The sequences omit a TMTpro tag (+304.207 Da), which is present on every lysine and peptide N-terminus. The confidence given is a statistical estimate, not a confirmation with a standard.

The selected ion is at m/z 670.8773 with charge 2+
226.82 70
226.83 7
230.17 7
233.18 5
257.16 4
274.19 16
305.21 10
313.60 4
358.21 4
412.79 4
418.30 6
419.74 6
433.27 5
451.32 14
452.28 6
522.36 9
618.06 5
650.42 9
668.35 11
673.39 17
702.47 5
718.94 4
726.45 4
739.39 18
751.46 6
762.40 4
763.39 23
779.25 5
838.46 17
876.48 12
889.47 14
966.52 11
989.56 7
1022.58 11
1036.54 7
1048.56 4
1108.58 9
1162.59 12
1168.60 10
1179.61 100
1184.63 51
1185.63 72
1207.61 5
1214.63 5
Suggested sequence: FSEAVQTVR
Estimated confidence: 99%
Modifications: only the fixed ones; Mass error: -1.5 ppm; Explained intensity: 20%; Measured neutral mass: 1339.740 Da; Cleavage: one end was not made by the enzyme; Residues the ladder does not order: S2-E3, V8-R9
Annotation: 739.39 is b4+ | 673.39 is y6+ | 838.46 is b5+ | 274.19 is y2+ | 889.47 is y8+ | 668.35 is b3+ | 966.52 is b6+ | 305.21 is tag ion | 452.28 is b1+ | 358.21 is y3-NH3+ | 257.16 is y2-NH3+

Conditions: Cleavage enzyme: trypsin. What were the spectra measured on? Orbitrap Fusion Lumos.